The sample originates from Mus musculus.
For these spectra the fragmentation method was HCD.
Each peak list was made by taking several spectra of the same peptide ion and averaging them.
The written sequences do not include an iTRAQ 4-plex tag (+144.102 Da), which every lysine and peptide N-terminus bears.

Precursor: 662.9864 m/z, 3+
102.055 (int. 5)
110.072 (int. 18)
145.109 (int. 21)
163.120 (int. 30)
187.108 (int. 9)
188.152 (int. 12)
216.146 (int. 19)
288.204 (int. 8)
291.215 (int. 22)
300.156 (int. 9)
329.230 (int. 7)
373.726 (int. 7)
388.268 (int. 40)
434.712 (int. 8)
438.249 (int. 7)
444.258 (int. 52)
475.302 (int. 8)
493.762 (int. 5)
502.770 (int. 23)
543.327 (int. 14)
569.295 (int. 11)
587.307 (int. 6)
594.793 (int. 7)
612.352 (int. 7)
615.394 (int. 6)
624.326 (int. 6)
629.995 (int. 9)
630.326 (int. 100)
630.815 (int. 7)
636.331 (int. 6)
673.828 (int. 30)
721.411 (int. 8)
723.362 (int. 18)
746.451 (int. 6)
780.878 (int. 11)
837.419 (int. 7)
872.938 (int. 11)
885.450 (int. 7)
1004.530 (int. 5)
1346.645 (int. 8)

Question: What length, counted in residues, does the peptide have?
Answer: 15 residues long.

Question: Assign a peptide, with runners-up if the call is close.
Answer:
1. ALDVSAS(+79.97)DEEMARPK [0.85]
2. ALDVS(+79.97)ASDEEMARPK [0.15]
Too few site-determining ions to place the modification firmly.

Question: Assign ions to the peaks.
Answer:
mz,ion
291.215,y1
388.268,y2
746.451,y5
373.726,y5 2+
438.249,y6 2+
1004.530,y7
502.770,y7 2+
216.146,b1
329.230,b2
444.258,b3
543.327,b4
493.762,y7-H2O 2+
594.793,y9-H3PO4 2+
1346.645,y11-H3PO4
673.828,y11-H3PO4 2+
723.362,y12-H3PO4 2+
780.878,y13-H3PO4 2+
837.419,y14-H3PO4 2+
612.352,b5-H2O
885.450,b8-H3PO4
188.152,a1
630.326,parent-H3PO4 3+
187.108,int. VS
102.055,immonium E
145.109,cleaved tag